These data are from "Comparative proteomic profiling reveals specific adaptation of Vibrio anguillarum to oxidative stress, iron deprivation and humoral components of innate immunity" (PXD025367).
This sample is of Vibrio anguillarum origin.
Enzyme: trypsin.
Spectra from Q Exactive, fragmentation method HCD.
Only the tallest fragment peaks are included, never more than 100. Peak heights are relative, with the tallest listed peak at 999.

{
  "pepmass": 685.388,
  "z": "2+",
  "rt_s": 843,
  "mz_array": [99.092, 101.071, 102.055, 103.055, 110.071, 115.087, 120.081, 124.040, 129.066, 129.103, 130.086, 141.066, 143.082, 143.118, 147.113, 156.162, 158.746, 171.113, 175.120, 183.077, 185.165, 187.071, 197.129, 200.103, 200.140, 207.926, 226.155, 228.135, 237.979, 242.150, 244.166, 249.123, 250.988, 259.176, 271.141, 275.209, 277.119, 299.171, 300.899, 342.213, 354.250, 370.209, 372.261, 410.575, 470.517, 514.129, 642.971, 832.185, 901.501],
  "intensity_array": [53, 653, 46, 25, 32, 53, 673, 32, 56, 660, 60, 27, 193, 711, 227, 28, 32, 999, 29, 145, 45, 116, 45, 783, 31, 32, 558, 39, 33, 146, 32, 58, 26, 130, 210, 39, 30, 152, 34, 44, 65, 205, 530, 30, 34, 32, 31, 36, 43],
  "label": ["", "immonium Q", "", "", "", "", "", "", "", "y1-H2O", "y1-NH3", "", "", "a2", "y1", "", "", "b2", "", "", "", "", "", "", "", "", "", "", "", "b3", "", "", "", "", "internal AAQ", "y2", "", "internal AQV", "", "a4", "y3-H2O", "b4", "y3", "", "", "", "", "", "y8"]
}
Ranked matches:
1. VAAQVIDVSDPKK | very high
Modified residues: none
Theoretical neutral mass: 1368.7613 Da
Bond coverage: 7 of 12
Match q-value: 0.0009